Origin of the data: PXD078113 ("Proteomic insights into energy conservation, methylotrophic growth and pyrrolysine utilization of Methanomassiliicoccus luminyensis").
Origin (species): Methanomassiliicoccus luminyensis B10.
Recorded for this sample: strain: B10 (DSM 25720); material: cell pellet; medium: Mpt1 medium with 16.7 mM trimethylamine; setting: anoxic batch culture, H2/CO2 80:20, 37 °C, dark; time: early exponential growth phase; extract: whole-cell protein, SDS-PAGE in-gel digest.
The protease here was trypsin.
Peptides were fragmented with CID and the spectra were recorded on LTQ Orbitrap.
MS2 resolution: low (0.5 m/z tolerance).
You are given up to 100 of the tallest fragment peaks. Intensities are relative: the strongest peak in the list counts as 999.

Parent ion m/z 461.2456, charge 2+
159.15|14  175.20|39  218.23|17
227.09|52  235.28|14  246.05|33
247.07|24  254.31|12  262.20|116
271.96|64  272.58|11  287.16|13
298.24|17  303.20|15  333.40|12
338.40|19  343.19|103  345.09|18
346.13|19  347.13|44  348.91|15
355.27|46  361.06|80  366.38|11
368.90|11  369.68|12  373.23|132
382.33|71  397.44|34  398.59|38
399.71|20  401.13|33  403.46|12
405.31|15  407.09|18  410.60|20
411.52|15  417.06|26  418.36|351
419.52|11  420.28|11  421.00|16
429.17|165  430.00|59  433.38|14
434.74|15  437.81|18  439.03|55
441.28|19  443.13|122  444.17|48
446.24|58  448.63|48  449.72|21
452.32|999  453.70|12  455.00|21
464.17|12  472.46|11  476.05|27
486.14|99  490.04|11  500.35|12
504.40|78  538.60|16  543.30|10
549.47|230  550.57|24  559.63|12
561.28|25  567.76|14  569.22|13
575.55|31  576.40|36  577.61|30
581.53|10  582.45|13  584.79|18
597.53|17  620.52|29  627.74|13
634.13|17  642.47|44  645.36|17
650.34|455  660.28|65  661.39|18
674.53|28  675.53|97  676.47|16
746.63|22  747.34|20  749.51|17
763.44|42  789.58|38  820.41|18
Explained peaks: y1 at 175.20; y2 at 262.20; y3 at 361.06; y4 at 418.36; y5 at 549.47; y6 at 650.34; y7 at 763.44; b4 at 373.23; b5 at 504.40; b6 at 561.28; b7 at 660.28; y3-H2O at 343.19; b4-H2O at 355.27; b5-H2O at 486.14; b7-H2O at 642.47; parent-H2O^2 at 452.32; y4+i at 419.52; y5+i at 550.57; b7+i at 661.39
Candidate peptides:
- TGLTMGVSR (0.99)
Modified residues: none; Calculated monoisotopic mass: 920.4750 Da; Cleavages seen: 7 of 8; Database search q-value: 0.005